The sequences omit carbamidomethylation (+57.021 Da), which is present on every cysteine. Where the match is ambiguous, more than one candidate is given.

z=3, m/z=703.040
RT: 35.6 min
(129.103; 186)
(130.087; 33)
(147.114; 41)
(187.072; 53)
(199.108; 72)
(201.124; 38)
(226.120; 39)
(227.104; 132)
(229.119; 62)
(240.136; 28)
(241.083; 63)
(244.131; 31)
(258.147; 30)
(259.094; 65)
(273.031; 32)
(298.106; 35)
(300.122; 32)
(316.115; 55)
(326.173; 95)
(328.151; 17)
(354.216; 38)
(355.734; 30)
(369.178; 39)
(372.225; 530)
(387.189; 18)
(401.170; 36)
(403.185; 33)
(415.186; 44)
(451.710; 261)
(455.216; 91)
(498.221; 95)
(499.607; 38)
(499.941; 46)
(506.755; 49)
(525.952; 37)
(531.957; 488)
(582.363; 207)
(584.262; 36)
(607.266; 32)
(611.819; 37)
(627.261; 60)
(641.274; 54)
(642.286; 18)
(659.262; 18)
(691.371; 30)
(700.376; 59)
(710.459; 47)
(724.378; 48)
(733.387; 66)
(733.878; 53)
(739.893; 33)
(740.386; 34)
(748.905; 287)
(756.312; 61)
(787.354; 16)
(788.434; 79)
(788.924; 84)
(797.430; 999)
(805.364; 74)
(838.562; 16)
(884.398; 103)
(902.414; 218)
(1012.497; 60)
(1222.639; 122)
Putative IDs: {"VEEGVPPTSDEEKKPIPGAK": "confident"}
PTMs: none
Protein match: Small muscular protein (SMPX, Q9UHP9)
Precursor neutral mass: 2106.098 Da
Labelled peaks: y15^2 (797.430); y4 (372.225); y14^2 (748.905); y6 (582.363); y1-H2O (129.103); internal PPTSD (498.221); y15-NH3^2 (788.924); internal PT (199.108); internal EE (259.094); internal EE-H2O (241.083); b2 (229.119); internal PPTSDE (627.261); y13^2 (700.376); internal EEG (316.115); internal EG (187.072); y7 (710.459); b4 (415.186); y1 (147.114); internal PGA (226.120); a2 (201.124); y4-H2O (354.216); internal PTSD (401.170); internal EEG-H2O (298.106); y14-NH3^2 (740.386); y14-H2O^2 (739.893); y1-NH3 (130.087); y3-NH3 (258.147); y7^2 (355.734); y13-H2O^2 (691.371); a4 (387.189); y8 (838.562)

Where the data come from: The specimen is from Homo sapiens. Fragmentation used: HCD.